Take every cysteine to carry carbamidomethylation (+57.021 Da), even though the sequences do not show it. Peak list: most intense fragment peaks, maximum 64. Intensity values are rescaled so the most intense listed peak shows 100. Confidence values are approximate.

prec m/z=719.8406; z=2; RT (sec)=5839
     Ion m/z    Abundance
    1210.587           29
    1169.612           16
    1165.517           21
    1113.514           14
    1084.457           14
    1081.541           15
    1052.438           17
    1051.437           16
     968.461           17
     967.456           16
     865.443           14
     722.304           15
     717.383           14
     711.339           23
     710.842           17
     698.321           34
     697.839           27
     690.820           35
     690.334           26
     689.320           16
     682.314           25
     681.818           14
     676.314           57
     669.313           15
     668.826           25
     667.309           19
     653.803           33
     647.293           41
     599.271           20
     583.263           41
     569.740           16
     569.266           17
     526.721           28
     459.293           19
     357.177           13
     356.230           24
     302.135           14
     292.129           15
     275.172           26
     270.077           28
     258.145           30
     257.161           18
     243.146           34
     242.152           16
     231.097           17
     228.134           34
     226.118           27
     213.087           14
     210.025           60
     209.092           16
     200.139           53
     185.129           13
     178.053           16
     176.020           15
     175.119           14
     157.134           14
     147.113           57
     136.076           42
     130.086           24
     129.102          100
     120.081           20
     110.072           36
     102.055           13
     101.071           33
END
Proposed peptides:
#1 NKLAELEEALQK with an iron(III) ion in place of three protons (+52.911 Da); the site is not settled	strong
Peak annotations:
  101.071 imm Q
  102.055 imm E
  129.102 y1-H2O
  130.086 y1-NH3
  147.113 y1
  226.118 b2-NH3
  243.146 b2
  257.161 y2-H2O
  258.145 y2-NH3
  275.172 y2
  356.230 b3
  459.293 y4
  710.842 p-H2O^2+
  711.339 p-H2O^2+ isotope
  717.383 y6
  722.304 b6
  1051.437 b9
  1052.438 b9 isotope

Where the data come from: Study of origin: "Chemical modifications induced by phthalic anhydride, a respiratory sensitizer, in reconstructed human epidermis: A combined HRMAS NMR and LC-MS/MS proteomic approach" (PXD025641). Sample: Homo sapiens. Sample conditions: material: reconstructed human epidermis. Digestion of the proteins employed trypsin. The spectra were recorded on Q Exactive HF.